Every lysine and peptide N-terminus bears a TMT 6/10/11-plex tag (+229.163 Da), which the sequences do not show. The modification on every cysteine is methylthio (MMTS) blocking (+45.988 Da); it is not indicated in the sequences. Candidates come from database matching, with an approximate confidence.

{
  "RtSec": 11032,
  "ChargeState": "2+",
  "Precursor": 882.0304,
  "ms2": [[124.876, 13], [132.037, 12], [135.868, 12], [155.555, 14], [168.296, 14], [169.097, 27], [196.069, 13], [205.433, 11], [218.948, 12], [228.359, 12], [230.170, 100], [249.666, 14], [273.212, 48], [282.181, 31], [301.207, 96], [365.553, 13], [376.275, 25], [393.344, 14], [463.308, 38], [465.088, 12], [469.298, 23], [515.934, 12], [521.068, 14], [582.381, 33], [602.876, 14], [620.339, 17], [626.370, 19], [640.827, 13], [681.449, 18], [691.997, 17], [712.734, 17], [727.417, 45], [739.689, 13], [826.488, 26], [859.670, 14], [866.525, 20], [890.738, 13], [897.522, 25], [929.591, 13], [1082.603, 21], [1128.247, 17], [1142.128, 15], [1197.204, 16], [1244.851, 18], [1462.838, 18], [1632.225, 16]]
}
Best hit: APALVNAAVTYSK
Certainty: 0.99
Calculated monoisotopic mass: 1762.0395 Da
Intensity explained: 60%
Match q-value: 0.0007
Taxon: Oryctolagus cuniculus
Measured neutral mass: 1762.046 Da
Residues whose order the peaks leave open: P2-A3, N6-A7
Matched peaks:
169.097,internal PA
230.170,whole tag
273.212,a1
282.181,internal PAL
301.207,b1
376.275,y1
463.308,y2
469.298,b3
582.381,b4
626.370,y3
681.449,b5
727.417,y4
826.488,y5
866.525,b7
897.522,y6
1082.603,y8
1462.838,y12

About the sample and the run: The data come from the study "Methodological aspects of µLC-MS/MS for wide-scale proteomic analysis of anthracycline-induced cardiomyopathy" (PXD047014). The specimen is from Oryctolagus cuniculus. Experimental condition: strain: New Zealand White; material: left ventricular myocardium; tmt channels: daunorubicin-treated and saline control, 3 animals each. enzyme=trypsin. Fragment spectra were generated by HCD and measured on Q Exactive.